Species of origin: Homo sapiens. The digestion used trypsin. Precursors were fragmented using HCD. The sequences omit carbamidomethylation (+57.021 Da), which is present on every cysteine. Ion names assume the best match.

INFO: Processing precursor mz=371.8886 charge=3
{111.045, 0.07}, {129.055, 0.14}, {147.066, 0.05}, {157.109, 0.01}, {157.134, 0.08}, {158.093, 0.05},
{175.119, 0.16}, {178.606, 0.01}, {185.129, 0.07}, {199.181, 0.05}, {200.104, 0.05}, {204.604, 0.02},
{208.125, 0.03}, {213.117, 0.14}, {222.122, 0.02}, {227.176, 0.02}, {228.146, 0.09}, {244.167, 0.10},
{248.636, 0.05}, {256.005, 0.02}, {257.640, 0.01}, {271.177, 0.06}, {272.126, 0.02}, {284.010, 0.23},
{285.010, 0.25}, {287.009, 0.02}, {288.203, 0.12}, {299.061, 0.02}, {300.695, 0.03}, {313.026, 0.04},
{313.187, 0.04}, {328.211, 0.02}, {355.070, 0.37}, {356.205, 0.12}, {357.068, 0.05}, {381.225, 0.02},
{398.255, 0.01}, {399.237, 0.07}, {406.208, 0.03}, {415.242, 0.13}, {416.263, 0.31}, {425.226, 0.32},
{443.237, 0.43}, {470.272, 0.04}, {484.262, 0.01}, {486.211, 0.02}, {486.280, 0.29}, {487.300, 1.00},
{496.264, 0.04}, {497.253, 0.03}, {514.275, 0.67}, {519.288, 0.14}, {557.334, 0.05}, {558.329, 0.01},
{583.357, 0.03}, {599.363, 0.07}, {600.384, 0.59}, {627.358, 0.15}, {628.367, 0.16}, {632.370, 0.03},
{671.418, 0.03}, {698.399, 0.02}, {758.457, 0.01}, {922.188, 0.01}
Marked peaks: 175.12 [y1 +R], 288.20 [y2 +L], 416.26 [y3 +Q], 487.30 [y4 +A], 600.38 [y5 +L], 300.70 [y5^2+], 671.42 [y6 +A], 758.46 [y7 +S], 228.15 [b2 +RA], 356.21 [b3 +Q], 178.61 [b3^2+], 443.24 [b4 +S], 222.12 [b4^2+], 514.28 [b5 +A], 257.64 [b5^2+], 627.36 [b6 +L], 698.40 [b7 +A], 470.27 [b9^2+ +QL], 157.11 [y1-H2O], 158.09 [y1-NH3], 271.18 [y2-NH3], 398.26 [y3-H2O], 399.24 [y3-NH3], 583.36 [y5-NH3], 425.23 [b4-H2O], 213.12 [b4-H2O^2+], 496.26 [b5-H2O], 497.25 [b5-NH3], 248.64 [b5-H2O^2+], 328.21 [a3], 415.24 [a4], 486.28 [a5], 599.36 [a6], 157.13 [int(AL-CO)], 185.13 [int(AL)], 200.10 [int(AQ)], 313.19 [int(LAQ)]
Proposed sequence: RAQSALAQLR (prob. 99%)
Modified residues: none
Formula: C46H84N18O14
Precursor error: +2.3 ppm
Protein: 2-amino-3-ketobutyrate coenzyme A ligase, mitochondrial (GCAT, O75600)
Residues: 19-28
Protein's organism: Homo sapiens
Observed mass: 1112.644 Da